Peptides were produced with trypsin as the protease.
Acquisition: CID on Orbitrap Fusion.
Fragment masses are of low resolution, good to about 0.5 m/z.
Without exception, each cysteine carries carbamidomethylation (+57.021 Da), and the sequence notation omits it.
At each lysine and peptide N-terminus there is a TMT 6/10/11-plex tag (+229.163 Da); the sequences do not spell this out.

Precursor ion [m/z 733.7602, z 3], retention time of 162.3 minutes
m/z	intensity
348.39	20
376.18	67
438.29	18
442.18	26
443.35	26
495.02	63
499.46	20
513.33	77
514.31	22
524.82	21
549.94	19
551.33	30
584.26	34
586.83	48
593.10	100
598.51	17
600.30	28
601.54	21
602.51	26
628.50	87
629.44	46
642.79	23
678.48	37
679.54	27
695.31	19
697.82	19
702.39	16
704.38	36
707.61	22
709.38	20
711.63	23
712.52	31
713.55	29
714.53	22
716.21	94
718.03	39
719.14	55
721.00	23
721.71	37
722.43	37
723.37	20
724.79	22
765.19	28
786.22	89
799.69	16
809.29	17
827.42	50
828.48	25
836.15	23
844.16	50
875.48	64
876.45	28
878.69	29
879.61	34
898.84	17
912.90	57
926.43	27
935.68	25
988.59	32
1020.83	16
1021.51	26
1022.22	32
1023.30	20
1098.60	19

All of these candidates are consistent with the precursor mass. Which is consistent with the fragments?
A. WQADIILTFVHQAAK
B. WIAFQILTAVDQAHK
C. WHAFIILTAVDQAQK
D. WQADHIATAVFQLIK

Option B.

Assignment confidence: firm
Marked peaks:
628.50  b9-H2O++
513.33  y2+
376.18  y1+
875.48  b5+
912.90  b14++
827.42  y5+
844.16  b13++
584.26  y3+
988.59  b6+
712.52  y4+
551.33  b7++
876.45  b5+ M+1
600.30  b3+
926.43  y6+
828.48  y5+ M+1
836.15  y13++
514.31  y2+ M+1
499.46  y7++
1098.60  y8+
549.94  y8++